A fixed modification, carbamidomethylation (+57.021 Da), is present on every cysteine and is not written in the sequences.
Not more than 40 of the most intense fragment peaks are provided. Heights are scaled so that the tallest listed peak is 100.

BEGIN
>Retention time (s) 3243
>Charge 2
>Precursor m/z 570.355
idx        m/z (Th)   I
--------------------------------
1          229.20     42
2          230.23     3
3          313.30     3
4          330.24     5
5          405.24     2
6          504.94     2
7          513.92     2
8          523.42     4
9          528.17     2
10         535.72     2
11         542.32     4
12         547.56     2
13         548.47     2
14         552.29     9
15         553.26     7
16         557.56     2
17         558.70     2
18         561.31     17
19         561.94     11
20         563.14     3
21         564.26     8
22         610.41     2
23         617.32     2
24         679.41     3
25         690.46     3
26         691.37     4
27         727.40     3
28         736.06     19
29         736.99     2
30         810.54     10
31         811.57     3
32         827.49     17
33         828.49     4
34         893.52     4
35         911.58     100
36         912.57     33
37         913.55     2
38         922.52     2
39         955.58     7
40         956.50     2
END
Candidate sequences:
* IAKPLSSLTPL [fairly confident, 90%]
* LAKPLSSLTPL [doubtful, 10%]
I/L variants: identical fragment masses.
Molecular formula: C53H94N12O15
Assignments for the first candidate: 229.20 [y2], 313.30 [b3], 330.24 [y3], 523.42 [b5], 561.31 [parent-H2O²⁺], 610.41 [b6], 679.41 [b7-H2O], 810.54 [b8], 811.57 [b8 iso1], 827.49 [y8], 828.49 [y8 iso1], 893.52 [b9-H2O], 911.58 [b9], 912.57 [b9 iso1], 955.58 [y9], 956.50 [y9 iso1]

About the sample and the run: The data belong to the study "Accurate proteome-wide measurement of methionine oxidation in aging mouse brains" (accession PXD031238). Sample species: Mus musculus. Conditions of this sample: strain: C57BL/6; material: brain cortex. Protease used: trypsin. Fragmentation was carried out by CID, with Orbitrap Fusion Lumos as the instrument. Fragments were measured at unit resolution, so match them within 0.5 m/z.